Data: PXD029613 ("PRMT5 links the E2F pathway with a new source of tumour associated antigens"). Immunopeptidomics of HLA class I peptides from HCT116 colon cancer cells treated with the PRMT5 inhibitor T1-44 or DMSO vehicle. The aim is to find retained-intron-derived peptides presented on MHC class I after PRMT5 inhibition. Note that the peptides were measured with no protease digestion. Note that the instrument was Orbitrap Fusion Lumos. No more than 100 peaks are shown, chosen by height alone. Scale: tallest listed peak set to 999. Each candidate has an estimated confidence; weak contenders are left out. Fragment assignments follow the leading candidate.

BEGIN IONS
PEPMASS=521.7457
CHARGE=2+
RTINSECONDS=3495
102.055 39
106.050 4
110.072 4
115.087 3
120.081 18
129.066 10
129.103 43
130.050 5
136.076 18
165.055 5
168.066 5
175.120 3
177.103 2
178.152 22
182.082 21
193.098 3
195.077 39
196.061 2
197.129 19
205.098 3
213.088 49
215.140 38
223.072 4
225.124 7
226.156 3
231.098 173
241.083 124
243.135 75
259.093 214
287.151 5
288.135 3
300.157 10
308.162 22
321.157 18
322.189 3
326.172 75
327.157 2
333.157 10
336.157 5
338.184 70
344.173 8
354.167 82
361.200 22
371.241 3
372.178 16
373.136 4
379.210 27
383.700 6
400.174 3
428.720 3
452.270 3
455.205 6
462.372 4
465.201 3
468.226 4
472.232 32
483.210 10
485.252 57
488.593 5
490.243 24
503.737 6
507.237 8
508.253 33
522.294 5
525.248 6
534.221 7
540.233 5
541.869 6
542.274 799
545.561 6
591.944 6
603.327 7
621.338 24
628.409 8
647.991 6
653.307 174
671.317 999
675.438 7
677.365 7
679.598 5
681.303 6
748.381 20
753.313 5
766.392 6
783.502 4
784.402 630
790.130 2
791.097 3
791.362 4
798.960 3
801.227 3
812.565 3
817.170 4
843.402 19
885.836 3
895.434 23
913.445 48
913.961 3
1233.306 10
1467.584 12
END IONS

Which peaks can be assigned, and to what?
182.082: y(1) +Y; 338.184: y(2) +R; 485.252: y(3) +F; 542.274: y(4) +G; 671.317: y(5) +E; 784.402: y(6) +I; 913.445: y(7) +E; 259.093: b(2) +EE; 372.178: b(3) +I; 321.157: y(2)-NH3; 468.226: y(3)-NH3; 525.248: y(4)-NH3; 653.307: y(5)-H2O; 327.157: y(5)-H2O++; 766.392: y(6)-H2O; 383.700: y(6)-H2O++; 895.434: y(7)-H2O; 241.083: b(2)-H2O; 354.167: b(3)-H2O; 483.210: b(4)-H2O; 540.233: b(5)-H2O; 843.402: b(7)-H2O; 102.055: a(1); 231.098: a(2); 177.103: internal-GF-CO; 205.098: internal-GF; 215.140: internal-EI-CO; 225.124: internal-EI-H2O; 243.135: internal-EI; 300.157: internal-IEG; 361.200: internal-GFR; 490.243: internal-EGFR; 120.081: imm F; 136.076: imm Y

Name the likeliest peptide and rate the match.
EEIEGFRY
Confidence in the match: confident, 99%

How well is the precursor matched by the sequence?
Taking 521.7456 as the calculated m/z, the error equals +0.1 ppm.

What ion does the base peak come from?
m/z: 671.317 | Ion: y(5) | Description: the last 5 residues (EGFRY), charge 1+

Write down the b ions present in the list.
b2 and b3.

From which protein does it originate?
Probable ATP-dependent RNA helicase DDX56 (DDX56, Q9NY93), residues 421 to 428.